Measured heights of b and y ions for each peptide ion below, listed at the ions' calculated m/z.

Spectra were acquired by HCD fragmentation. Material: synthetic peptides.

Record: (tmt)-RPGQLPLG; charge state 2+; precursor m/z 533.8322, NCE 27
286.176 [84] <y3>
334.706 [8] <b4++>
386.271 [22] <b1>
391.248 [36] <b5++>
399.260 [7] <y4>
439.774 [41] <b6++>
496.316 [100] <b7++>
668.404 [9] <b4>
681.393 [13] <y7>
781.488 [33] <b5>

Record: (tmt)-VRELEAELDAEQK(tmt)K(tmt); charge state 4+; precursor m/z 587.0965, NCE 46
243.174 [19] <b2++>
307.695 [20] <b3++>
329.239 [23] <b1>
364.237 [8] <b4++>
367.270 [6] <y2++>
376.276 [75] <y1>
428.758 [51] <b5++>
431.300 [17] <y3++>
464.277 [21] <b6++>
485.340 [7] <b2>
495.821 [10] <y4++>
528.798 [66] <b7++>
531.340 [37] <y5++>
585.340 [17] <b8++>
588.853 [23] <y6++>
614.382 [7] <b3>
642.854 [100] <b9++>
645.395 [11] <y7++>
678.372 [9] <b10++>
709.916 [5] <y8++>
727.466 [5] <b4>
733.534 [5] <y2>
742.893 [8] <b11++>
745.435 [6] <y9++>
856.509 [26] <b5>
927.546 [9] <b6>
985.552 [3] <b13++>
1056.589 [30] <b7>
1169.673 [2] <b8>
1284.700 [28] <b9>
1355.737 [3] <b10>
1484.779 [3] <b11>

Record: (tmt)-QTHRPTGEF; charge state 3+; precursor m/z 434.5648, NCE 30
120.081 [45] <F immonium>
166.086 [43] <y1>
298.671 [2] <b3++>
358.229 [3] <b1>
376.722 [12] <b4++>
425.248 [1] <b5++>
459.276 [4] <b2>
475.772 [7] <b6++>
504.283 [37] <b7++>
550.251 [2] <y5>
568.804 [100] <b8++>
596.335 [2] <b3>
706.352 [3] <y6>

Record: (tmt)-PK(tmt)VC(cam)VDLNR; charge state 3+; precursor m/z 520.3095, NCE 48
175.119 [80] <y1>
289.162 [10] <y2>
342.744 [25] <b2++>
392.278 [25] <b3++>
402.246 [100] <y3>
472.294 [26] <b4++>
517.273 [9] <y4>
521.828 [4] <b5++>
579.341 [39] <b6++>
616.341 [6] <y5>
616.853 [1] <y8++>
692.905 [1] <b8++>
776.372 [9] <y6>
875.440 [5] <y7>

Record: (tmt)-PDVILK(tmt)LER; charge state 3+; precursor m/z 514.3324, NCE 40
175.119 [100] <y1>
304.162 [7] <y2>
387.755 [3] <y4++>
417.246 [8] <y3>
442.250 [71] <b2>
444.297 [5] <y5++>
500.839 [8] <y6++>
541.318 [50] <b3>
550.374 [56] <y7++>
562.876 [51] <b6++>
607.887 [7] <y8++>
619.418 [15] <b7++>
654.402 [32] <b4>
683.939 [34] <b8++>
767.486 [11] <b5>
774.503 [8] <y4>
887.588 [15] <y5>
1000.672 [11] <y6>
1099.740 [3] <y7>
1214.767 [10] <y8>

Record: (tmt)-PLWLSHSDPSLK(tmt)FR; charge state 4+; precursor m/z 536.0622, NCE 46
175.119 [30] <y1>
322.187 [4] <y2>
327.223 [4] <b1>
396.768 [1] <y4++>
440.307 [99] <b2>
488.811 [100] <y6++>
525.800 [1] <b7++>
546.324 [2] <y7++>
583.314 [3] <b8++>
589.840 [7] <y8++>
626.386 [52] <b3>
658.370 [3] <y9++>
679.445 [2] <y3>
701.886 [2] <y10++>
739.470 [18] <b4>
758.428 [3] <y11++>
792.529 [1] <y4>
826.502 [13] <b5>
879.561 [4] <y5>
976.614 [24] <y6>
1091.641 [2] <y7>
1178.673 [4] <y8>

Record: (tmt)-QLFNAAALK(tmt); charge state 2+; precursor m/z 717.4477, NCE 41
358.229 [100] <b1>
376.276 [44] <y1>
471.313 [45] <b2>
489.360 [23] <y2>
560.397 [22] <y3>
618.381 [22] <b3>
631.434 [17] <y4>
702.471 [11] <y5>
732.424 [39] <b4>
803.461 [27] <b5>
816.514 [10] <y6>
874.498 [23] <b6>
945.536 [13] <b7>
963.582 [8] <y7>
1058.620 [3] <b8>
1076.667 [6] <y8>

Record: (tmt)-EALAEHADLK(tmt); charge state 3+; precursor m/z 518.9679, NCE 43
359.213 [32] <b1>
376.276 [53] <y1>
406.745 [11] <y5++>
430.250 [72] <b2>
440.740 [26] <b6++>
476.258 [2] <b7++>
489.360 [81] <y2>
533.772 [14] <b8++>
543.334 [100] <b3>
604.387 [51] <y3>
614.371 [100] <b4>
675.424 [49] <y4>
743.414 [91] <b5>
812.483 [4] <y5>
880.473 [1] <b6>
1012.562 [1] <y7>

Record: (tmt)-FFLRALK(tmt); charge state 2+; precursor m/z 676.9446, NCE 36
358.753 [8] <y4++>
376.276 [100] <y1>
377.239 [70] <b1>
397.250 [9] <b4++>
415.295 [13] <y5++>
432.768 [6] <b5++>
488.829 [15] <y6++>
489.360 [32] <y2>
524.307 [46] <b2>
560.397 [90] <y3>
637.391 [36] <b3>
716.498 [13] <y4>
793.492 [45] <b4>
829.582 [11] <y5>
864.529 [19] <b5>
976.651 [38] <y6>
977.613 [48] <b6>

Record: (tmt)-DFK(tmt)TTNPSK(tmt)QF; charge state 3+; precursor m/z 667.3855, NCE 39
166.086 [6] <y1>
294.145 [5] <y2>
345.197 [93] <b1>
418.247 [9] <y5++>
425.265 [27] <b3++>
475.789 [20] <b4++>
492.266 [20] <b2>
526.313 [25] <b5++>
583.335 [81] <b6++>
651.403 [36] <y3>
675.377 [20] <b8++>
738.435 [22] <y4>
754.945 [9] <y9++>
828.480 [23] <y10++>
835.488 [100] <y5>
949.530 [17] <y6>
1050.578 [7] <y7>
1051.619 [9] <b5>
1151.626 [8] <y8>
1165.662 [20] <b6>

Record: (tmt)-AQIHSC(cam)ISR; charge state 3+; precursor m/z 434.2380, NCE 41
175.119 [21] <y1>
262.151 [7] <y2>
301.207 [41] <b1>
340.208 [5] <b4++>
375.235 [6] <y3>
380.182 [2] <y6++>
383.724 [2] <b5++>
429.266 [100] <b2>
535.266 [11] <y4>
542.350 [22] <b3>
622.298 [36] <y5>
759.357 [8] <y6>

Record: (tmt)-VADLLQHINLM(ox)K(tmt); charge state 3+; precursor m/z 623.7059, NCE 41
329.239 [13] <b1>
376.276 [36] <y1>
400.276 [8] <b2>
500.794 [2] <y6++>
503.798 [22] <b7++>
515.303 [89] <b3>
523.311 [9] <y2>
560.340 [7] <b8++>
617.361 [8] <b9++>
628.387 [94] <b4>
636.395 [7] <y3>
673.903 [2] <b10++>
735.421 [3] <y10++>
741.471 [79] <b5>
750.438 [15] <y4>
863.522 [4] <y5>
869.529 [100] <b6>
1000.581 [1] <y6>
1006.588 [3] <b7>

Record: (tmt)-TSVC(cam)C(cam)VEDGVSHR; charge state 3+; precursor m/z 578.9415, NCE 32
175.119 [29] <y1>
200.109 [2] <y3++>
278.154 [8] <y5++>
312.178 [7] <y2>
331.218 [3] <b1>
335.667 [4] <y6++>
399.210 [28] <y3>
400.188 [5] <y7++>
418.250 [17] <b2>
449.723 [4] <y8++>
498.278 [6] <y4>
517.318 [64] <b3>
555.300 [56] <y5>
670.327 [56] <y6>
677.349 [51] <b4>
799.369 [100] <y7>
837.380 [49] <b5>
898.438 [24] <y8>
936.448 [12] <b6>
1058.468 [15] <y9>
1065.491 [3] <b7>
1237.539 [5] <b9>

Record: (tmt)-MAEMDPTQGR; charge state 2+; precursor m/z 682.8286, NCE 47
175.119 [89] <y1>
232.140 [32] <y2>
360.199 [15] <y3>
361.211 [100] <b1>
432.248 [59] <b2>
461.247 [10] <y4>
558.299 [53] <y5>
561.290 [79] <b3>
692.331 [7] <b4>